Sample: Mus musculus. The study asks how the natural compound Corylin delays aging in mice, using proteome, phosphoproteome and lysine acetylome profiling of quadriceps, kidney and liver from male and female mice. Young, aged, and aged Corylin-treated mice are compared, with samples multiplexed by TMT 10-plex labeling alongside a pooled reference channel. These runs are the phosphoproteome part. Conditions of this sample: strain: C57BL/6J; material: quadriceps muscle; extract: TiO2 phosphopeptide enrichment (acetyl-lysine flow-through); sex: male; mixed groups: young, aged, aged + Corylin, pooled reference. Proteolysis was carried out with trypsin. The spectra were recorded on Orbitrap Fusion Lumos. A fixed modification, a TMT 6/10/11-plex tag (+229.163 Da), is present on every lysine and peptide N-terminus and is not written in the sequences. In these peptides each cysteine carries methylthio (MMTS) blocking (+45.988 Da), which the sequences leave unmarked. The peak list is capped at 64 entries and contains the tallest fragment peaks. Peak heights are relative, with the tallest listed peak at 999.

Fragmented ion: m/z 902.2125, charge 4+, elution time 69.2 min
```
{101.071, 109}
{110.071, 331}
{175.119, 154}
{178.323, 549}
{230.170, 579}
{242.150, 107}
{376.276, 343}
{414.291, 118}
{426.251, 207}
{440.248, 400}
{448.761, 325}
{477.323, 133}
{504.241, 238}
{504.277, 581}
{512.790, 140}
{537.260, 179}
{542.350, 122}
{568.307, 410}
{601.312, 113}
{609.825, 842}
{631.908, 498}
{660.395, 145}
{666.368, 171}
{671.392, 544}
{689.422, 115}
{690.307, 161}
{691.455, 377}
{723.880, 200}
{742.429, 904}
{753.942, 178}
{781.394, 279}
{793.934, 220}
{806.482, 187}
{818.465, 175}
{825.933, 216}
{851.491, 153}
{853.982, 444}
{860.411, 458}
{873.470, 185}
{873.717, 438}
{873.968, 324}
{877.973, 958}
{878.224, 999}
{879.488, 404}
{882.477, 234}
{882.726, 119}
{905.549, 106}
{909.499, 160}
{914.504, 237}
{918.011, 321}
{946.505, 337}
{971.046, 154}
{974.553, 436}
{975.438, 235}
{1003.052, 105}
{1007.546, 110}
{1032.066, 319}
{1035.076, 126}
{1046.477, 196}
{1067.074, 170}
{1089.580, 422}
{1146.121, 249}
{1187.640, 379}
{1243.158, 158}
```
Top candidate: M(+31.99)VALMQEKNDLQLQVQAEADGLADAEER (0.25); MVALM(+31.99)QEKNDLQLQVQAEADGLADAEER (0.15); something else (0.60)
Marked peaks (top candidate): imm. Q 101.071 | y_1 175.119 | intact tag 230.170 | y_4 504.241 | y_6 690.307 | b_10++ 825.933 | y_8 860.411 | b_11-H2O++ 873.470 | b_11-NH3++ 873.968 | b_11++ 882.477 | b_12++ 946.505 | y_9 975.438 | b_13++ 1003.052 | y_10 1046.477 | b_14++ 1067.074